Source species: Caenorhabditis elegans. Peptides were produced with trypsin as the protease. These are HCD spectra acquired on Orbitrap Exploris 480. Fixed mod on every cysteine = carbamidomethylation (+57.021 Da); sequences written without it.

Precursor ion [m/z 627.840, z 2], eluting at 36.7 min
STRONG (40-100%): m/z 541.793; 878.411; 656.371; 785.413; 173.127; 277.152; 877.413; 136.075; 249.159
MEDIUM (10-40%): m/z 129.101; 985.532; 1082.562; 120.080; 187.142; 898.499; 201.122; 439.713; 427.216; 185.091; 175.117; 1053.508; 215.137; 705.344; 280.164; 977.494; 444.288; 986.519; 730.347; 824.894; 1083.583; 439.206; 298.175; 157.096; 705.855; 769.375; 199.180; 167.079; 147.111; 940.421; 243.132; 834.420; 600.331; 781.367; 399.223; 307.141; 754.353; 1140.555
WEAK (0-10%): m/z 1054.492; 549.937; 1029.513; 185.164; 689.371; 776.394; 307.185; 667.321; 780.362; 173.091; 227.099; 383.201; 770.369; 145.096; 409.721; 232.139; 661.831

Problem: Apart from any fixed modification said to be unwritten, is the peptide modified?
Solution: Negative.

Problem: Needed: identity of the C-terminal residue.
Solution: Arginine, symbol R.

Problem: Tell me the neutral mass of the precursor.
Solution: Neutral mass = 2 × (m/z − 1.00728) = 1253.665 Da.

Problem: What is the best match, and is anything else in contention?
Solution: ATPSIEPDLVGR, 99%

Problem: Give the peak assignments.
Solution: {"y1": 175.117, "y2": 232.139, "y4": 444.288, "y6": 656.371, "y7": 785.413, "y8": 898.499, "y9": 985.532, "y10": 1082.562, "y10++": 541.793, "b2": 173.091, "a2": 145.096, "PSI-H2O internal": 280.164, "PSI internal": 298.175, "TPSI internal": 399.223, "PSIE internal": 427.216}

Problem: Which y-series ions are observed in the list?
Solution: y1, y2, y4, y6, y7, y8, y9 and y10.

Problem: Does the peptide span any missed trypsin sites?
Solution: Count: 0.

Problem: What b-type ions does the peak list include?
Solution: b2.